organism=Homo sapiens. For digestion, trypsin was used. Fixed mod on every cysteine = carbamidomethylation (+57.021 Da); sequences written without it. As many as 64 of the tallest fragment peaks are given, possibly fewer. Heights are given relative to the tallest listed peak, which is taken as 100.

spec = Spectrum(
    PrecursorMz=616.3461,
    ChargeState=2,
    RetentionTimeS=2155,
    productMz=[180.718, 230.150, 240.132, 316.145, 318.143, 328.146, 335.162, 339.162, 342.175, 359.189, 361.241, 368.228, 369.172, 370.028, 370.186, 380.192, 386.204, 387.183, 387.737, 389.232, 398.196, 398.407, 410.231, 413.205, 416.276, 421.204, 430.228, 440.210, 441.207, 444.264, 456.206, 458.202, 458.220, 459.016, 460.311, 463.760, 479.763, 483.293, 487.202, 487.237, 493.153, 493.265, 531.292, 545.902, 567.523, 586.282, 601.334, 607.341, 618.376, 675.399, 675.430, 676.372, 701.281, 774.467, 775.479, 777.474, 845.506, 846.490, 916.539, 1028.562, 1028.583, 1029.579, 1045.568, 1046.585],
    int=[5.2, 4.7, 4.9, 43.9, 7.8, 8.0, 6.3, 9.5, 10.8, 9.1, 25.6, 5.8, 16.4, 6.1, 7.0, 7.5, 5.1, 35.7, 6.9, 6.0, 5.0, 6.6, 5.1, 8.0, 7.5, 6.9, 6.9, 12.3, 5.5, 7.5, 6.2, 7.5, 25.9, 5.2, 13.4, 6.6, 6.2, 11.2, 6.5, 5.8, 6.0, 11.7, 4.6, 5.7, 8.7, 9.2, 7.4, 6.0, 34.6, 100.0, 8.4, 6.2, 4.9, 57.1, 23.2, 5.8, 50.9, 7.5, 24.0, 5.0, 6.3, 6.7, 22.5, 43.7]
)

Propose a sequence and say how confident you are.
1. SVEAAVGGTVTIK 99%

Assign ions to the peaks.
316.145	b3
359.189	a4
361.241	y3
369.172	b4-H2O
387.183	b4
387.737	y8²⁺
430.228	a5
440.210	b5-H2O
458.220	b5
460.311	y4
607.341	precursor-H2O²⁺
618.376	y6
675.399	y7
774.467	y8
845.506	y9
916.539	y10
1028.562	y11-NH3